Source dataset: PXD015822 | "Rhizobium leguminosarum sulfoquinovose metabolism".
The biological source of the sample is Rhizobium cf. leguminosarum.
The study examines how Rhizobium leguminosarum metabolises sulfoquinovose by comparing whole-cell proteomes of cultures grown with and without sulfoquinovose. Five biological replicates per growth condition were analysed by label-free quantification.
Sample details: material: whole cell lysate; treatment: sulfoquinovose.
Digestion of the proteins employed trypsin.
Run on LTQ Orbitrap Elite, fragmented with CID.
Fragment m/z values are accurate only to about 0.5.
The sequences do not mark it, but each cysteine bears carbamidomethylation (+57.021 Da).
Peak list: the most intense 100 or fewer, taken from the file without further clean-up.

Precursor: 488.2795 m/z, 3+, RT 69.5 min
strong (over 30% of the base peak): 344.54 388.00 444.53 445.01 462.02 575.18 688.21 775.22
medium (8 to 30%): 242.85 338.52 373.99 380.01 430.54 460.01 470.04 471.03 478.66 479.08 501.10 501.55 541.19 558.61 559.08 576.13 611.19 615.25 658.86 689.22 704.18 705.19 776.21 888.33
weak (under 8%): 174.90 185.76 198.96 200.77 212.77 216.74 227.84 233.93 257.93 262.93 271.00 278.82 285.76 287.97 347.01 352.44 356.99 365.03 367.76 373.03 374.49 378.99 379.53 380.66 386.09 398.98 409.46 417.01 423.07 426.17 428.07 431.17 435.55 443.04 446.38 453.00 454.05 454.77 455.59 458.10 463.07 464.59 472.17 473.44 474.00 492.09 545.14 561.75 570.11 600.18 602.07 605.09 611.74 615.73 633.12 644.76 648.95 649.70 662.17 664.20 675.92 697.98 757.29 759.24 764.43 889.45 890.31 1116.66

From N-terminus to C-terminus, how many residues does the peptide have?
Its length is 13 residues.

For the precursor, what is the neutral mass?
The calculation (m/z − 1.00728) × 3 returns 1461.817 Da.

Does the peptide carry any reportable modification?
The answer is no.

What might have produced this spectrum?
1. RVGIDYALIDLSK (firm, 99%)

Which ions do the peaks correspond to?
233.93 = y2; 347.01 = y3; 462.02 = y4; 575.18 = y5; 688.21 = y6; 344.54 = y6++; 759.24 = y7; 380.01 = y7++; 426.17 = b4; 541.19 = b5; 704.18 = b6; 775.22 = b7; 388.00 = b7++; 888.33 = b8; 444.53 = b8++; 501.10 = b9++; 558.61 = b10++; 615.25 = b11++; 658.86 = b12++; 757.29 = b7-H2O; 463.07 = y4 iso1; 576.13 = y5 iso1; 689.22 = y6 iso1; 705.19 = b6 iso1; 776.21 = b7 iso1; 889.45 = b8 iso1

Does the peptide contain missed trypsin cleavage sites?
1 missed, following R1.

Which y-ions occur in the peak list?
y2, y3, y4, y5, y6 and y7.